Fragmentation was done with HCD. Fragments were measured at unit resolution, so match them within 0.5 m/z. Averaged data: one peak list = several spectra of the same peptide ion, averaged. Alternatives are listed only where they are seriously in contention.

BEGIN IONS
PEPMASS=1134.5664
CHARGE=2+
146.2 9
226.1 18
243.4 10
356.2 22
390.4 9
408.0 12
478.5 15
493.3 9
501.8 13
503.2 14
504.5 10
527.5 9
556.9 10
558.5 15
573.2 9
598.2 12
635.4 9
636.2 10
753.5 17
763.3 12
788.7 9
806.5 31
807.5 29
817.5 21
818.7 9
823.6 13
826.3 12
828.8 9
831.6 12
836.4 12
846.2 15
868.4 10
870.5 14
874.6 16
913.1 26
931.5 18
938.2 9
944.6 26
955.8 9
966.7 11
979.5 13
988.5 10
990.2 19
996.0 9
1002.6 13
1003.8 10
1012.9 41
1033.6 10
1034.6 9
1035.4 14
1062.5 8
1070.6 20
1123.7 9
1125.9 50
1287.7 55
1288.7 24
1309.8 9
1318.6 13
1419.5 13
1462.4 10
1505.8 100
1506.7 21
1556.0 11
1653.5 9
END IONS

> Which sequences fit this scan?
1. EDYLNKPQTQQAVSYLQSR [99%]

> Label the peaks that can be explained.
y13 1505.8
precursor-H2O^2+ 1125.9
y17^2+ 1012.9
y14^2+ 817.5
y13 isotope 1506.7
y6 753.5
y15^2+ or b15-H2O^2+ 874.6
y4 or b4-H2O 503.2
b3 408.0
b6 763.3
y9-H2O 1033.6
b8 988.5
y3 390.4
a4 493.3
b5 635.4
y9-H2O isotope 1034.6

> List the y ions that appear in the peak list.
y3, y6, y13, y14 and y17.

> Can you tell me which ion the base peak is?
For m/z 1505.8, the assignment is y13: the last 13 residues (PQTQQAVSYLQSR), charge 1+.

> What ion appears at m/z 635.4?
Ion: b5. m/z: 635.4. Corresponds to the first 5 residues (EDYLN), charge 1+.

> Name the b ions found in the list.
b3, b5, b6 and b8.